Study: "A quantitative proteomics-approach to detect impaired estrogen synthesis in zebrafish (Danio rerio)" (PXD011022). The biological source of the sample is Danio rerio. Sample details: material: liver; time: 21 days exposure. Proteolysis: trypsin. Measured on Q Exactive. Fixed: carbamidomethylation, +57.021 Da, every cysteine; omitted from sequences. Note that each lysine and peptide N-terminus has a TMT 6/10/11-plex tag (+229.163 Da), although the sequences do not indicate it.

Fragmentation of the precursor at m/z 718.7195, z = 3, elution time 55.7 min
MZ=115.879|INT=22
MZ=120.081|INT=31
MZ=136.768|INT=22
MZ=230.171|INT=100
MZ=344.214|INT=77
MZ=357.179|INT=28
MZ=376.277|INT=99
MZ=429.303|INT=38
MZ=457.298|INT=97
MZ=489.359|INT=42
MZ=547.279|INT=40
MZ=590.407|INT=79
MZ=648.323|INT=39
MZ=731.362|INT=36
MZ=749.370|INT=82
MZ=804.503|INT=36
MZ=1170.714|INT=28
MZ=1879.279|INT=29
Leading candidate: MADTTPFGTQADVTLK - 90%
Mods: only the fixed ones
Elemental formula: C89[13C]8H158N20[15N]2O30S
Monoisotopic mass: 2153.1444 Da
Explained intensity: 63%
Bond coverage: 7 of 15
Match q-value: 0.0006
Protein match: carbonyl reductase (NADPH) (cbr1, Q7SYD0)
Residues: 96-111
Protein's organism: Danio rerio
Observed mass: 2153.137 Da
Order not fixed by the main ion series: M1-D3, P6-A11, D12-V13
Fragment annotation: y1 (376.277) | y2 (489.359) | y3 (590.407) | y5 (804.503) | b3 (547.279) | b4 (648.323) | b5 (749.370) | b5-H2O (731.362) | imm. F (120.081) | cleaved tag (230.171)